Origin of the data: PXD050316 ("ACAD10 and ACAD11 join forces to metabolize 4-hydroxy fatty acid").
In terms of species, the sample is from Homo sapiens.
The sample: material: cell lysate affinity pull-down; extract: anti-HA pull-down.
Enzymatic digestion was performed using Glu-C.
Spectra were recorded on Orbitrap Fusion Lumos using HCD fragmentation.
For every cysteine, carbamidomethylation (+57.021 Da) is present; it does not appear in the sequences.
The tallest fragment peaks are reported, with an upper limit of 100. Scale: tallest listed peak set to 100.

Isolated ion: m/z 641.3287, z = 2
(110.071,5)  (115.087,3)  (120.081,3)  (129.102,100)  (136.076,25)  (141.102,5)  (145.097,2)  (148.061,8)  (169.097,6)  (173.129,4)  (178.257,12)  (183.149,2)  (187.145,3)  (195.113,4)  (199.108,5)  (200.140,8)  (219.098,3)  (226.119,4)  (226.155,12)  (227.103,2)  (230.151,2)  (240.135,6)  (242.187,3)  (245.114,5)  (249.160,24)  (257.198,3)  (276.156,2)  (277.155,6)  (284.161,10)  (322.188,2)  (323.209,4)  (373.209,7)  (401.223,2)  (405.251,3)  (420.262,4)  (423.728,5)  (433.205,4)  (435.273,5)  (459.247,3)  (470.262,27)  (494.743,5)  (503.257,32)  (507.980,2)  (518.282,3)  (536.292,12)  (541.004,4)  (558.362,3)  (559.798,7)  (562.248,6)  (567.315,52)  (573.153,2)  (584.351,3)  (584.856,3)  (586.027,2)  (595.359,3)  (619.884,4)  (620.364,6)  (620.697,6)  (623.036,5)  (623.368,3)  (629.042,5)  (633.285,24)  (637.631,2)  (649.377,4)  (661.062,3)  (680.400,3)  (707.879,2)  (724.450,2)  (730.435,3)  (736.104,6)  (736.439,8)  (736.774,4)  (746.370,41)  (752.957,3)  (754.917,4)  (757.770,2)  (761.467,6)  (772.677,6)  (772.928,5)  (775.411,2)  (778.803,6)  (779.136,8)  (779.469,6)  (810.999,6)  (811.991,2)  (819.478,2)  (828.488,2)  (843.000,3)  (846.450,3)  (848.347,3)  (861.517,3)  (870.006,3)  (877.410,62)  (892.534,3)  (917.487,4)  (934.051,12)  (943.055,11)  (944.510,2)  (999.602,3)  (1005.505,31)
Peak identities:
- 148.061: y1
- 433.205: y3
- 562.248: y4
- 633.285: y5
- 746.370: y6
- 877.410: y7
- 1005.505: y8
- 503.257: y8 2+
- 559.798: y9 2+
- 277.155: b2
- 405.251: b3
- 536.292: b4
- 649.377: b5
- 494.743: y8-NH3 2+
- 518.282: b4-H2O
- 249.160: a2
- 136.076: imm(Y)
Best candidate: YLKMLAEREE 99%
Chemical formula: C56H92N14O18S | Theoretical neutral mass: 1280.6435 Da | Error: -0.5 ppm | Cleavages seen: 8 of 9 | Protein: Nucleolar protein 12 (NOL12, Q9UGY1) | Location: 68-77